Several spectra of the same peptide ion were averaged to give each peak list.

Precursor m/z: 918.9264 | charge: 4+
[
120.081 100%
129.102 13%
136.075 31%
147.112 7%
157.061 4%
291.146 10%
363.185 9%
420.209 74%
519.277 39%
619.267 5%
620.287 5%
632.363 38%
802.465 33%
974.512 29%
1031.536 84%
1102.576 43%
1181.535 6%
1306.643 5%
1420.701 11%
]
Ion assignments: {"147.11": "y1", "363.19": "y3", "420.21": "y4", "519.28": "y5", "632.36": "y6", "802.47": "y8", "974.51": "y10", "1031.54": "y11", "1102.58": "y12", "1306.64": "y14", "1420.70": "y16", "129.10": "y1-H2O", "157.06": "b2-H2O", "120.08": "F immonium", "136.08": "Y immonium"}
Leading candidate: SSSSSSFGSGFGGGYGGGLGAGLGGGFGGGFAGGDGLLVGSEK (90%)
PTMs: none
Monoisotopic mass: 3671.6764 Da
Bonds covered: 11 of 42
Species: Homo sapiens
Order not fixed by the main ion series: S1-F27, G30-F31, G34-D35, G36-L37, S41-E42

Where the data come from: This one is from Homo sapiens. Fragmentation used: HCD.